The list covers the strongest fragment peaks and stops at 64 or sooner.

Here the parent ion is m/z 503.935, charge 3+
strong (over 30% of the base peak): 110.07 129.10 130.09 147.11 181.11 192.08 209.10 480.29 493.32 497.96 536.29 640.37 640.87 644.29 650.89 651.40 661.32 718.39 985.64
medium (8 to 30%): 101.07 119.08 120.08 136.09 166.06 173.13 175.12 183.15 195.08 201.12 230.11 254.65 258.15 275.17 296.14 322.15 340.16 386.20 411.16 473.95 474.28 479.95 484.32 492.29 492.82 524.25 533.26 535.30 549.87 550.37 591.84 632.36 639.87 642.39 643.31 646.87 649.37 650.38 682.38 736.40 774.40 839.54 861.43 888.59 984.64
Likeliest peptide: TTHPVISLQEEQK (99%)
Calculated monoisotopic mass: 1508.7835 Da
Explained intensity: 32%
Backbone bonds with an ion: 8 of 12
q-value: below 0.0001
Protein match: CTP synthase (pyrG, B2ULX0)
Residues: 410-422
Species: Akkermansia muciniphila
Stretches of unproven order: T1-H3, P4-V5
Fragment matches:
ion	m/z
Q immonium	101.07
H immonium	110.07
y(1)-H2O	129.10
y(1)-NH3	130.09
y(1)	147.11
y(2)-NH3	258.15
y(2)	275.17
b(3)-H2O	322.15
b(3)	340.16
y(3)-H2O	386.20
y(4)	533.26
b(5)	536.29
y(5)-H2O	643.31
y(5)-NH3	644.29
b(6)	649.37
y(5)	661.32
b(7)-H2O	718.39
b(7)	736.40
y(6)	774.40
y(7)	861.43

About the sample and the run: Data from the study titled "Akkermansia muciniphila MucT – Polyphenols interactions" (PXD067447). The specimen is from Akkermansia muciniphila ATCC BAA-835. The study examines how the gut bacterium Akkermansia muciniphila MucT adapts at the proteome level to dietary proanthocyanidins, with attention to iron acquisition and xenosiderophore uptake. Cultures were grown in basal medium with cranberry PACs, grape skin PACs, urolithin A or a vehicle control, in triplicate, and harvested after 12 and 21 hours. Recorded for this sample: strain: MucT (ATCC BAA-835); material: cells; medium: basal medium; treatment: vehicle control; time: 21 h. enzyme=trypsin. Instrument = Orbitrap Exploris 480; fragmentation = HCD.